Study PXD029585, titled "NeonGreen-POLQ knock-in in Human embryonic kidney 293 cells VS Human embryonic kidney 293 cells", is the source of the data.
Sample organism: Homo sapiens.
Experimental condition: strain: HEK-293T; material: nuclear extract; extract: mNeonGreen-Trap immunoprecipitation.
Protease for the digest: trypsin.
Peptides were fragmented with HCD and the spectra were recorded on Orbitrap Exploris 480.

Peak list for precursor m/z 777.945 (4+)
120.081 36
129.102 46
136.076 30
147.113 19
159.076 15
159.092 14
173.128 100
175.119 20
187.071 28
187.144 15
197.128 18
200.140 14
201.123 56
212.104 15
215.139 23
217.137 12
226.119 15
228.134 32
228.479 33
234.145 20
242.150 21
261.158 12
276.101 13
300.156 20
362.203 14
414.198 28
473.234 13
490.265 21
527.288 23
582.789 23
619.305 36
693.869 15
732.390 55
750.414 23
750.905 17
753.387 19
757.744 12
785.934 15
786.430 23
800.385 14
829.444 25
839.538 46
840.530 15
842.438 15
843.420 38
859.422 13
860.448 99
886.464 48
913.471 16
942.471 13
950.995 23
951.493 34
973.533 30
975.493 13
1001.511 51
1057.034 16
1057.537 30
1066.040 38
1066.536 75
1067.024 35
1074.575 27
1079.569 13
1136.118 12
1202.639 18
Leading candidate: IEASRNELHNLLDKPQLQGIPVLVLGNK, probability 0.90
PTMs: none
Formula: C138H234N40O41
Calculated mass: 3107.7455 Da
Share of listed intensity explained: 13%
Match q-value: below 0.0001
Protein: ADP-ribosylation factor-like protein 8B (ARL8B, Q9NVJ2)
Position in protein: 104-131
Taxon: Homo sapiens
Measured neutral mass: 3107.751 Da
Assignments:
* 147.113 = y(1)
* 261.158 = y(2)
* 839.538 = y(8)
* 800.385 = b(7)
* 913.471 = b(8)
* 582.789 = b(10) 2+
* 753.387 = b(13) 2+
* 129.102 = y(1)-H2O
* 215.139 = a(2)
Likely interfering peptide: DALNLAQM[+15.9949]QEQTLQLEQQSK (3+), giving b(2) 187.071, y(2) 234.145, b(3) 300.156, y(3) 362.203, b(4) 414.198, y(5) 619.305, y(6) 732.390, y(7) 860.448, y(8) 973.533, y(9) 1074.575, y(10) 1202.639